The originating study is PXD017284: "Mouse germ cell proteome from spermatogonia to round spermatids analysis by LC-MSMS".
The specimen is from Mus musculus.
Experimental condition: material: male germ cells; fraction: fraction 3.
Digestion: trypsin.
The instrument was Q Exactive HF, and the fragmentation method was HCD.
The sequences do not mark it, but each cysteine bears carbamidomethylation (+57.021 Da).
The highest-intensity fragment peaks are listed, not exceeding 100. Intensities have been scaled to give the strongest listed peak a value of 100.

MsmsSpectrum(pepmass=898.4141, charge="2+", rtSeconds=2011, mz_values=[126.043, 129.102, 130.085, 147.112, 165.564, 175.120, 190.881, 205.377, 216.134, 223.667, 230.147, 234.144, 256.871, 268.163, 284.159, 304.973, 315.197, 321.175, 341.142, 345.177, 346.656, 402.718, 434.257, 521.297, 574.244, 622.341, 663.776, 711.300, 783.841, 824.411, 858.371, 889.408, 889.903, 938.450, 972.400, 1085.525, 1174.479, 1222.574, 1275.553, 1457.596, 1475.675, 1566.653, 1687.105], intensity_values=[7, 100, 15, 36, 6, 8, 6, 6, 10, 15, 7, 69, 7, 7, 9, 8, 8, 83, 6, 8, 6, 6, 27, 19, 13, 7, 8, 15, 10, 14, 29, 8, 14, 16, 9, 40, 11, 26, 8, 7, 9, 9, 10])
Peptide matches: {"TKDNDHFNAMTSLSSK": "very strong, 99%"}
Formula: C74H118N22O28S; Monoisotopic mass: 1794.8207 Da; Precursor mass error: -3.9 ppm; Explained intensity: 83%; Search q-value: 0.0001; Protein match: Intermembrane lipid transfer protein VPS13A (Vps13a, Q5H8C4); Protein positions: 1915-1930; Species: Mus musculus; Order not fixed by the main ion series: T1-K2, N4-D5, A9-M10
Matched peaks: 147.112 is y1, 234.144 is y2, 321.175 is y3, 434.257 is y4, 521.297 is y5, 622.341 is y6, 824.411 is y8, 938.450 is y9, 1085.525 is y10, 1222.574 is y11, 1566.653 is y14, 783.841 is y14²⁺, 230.147 is b2, 345.177 is b3, 574.244 is b5, 711.300 is b6, 858.371 is b7, 972.400 is b8, 1174.479 is b10, 1275.553 is b11, 1475.675 is b13, 129.102 is y1-H2O, 130.085 is y1-NH3, 216.134 is y2-H2O, 889.408 is p-H2O²⁺, 889.903 is p-NH3²⁺